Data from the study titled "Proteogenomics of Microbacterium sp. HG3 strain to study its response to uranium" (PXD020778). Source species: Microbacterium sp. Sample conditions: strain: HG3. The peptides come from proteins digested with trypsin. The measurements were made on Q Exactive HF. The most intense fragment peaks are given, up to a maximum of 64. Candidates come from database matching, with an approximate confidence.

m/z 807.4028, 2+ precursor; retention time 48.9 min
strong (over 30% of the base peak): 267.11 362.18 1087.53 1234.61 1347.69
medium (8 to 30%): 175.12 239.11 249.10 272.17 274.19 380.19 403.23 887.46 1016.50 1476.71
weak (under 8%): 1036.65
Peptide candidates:
  HEIFAELQQDEVR (prob. 0.99)
Formula: C70H108N20O24; Mass error: +4.0 ppm; Bond coverage: 9 of 12; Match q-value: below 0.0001; Precursor neutral mass: 1612.791 Da; Stretches of unproven order: L7-D10
Assignments:
175.12 y_1
239.11 a_2
249.10 b_2-H2O
267.11 b_2
274.19 y_2
362.18 b_3-H2O
380.19 b_3
403.23 y_3
887.46 y_7
1016.50 y_8
1087.53 y_9
1234.61 y_10
1347.69 y_11
1476.71 y_12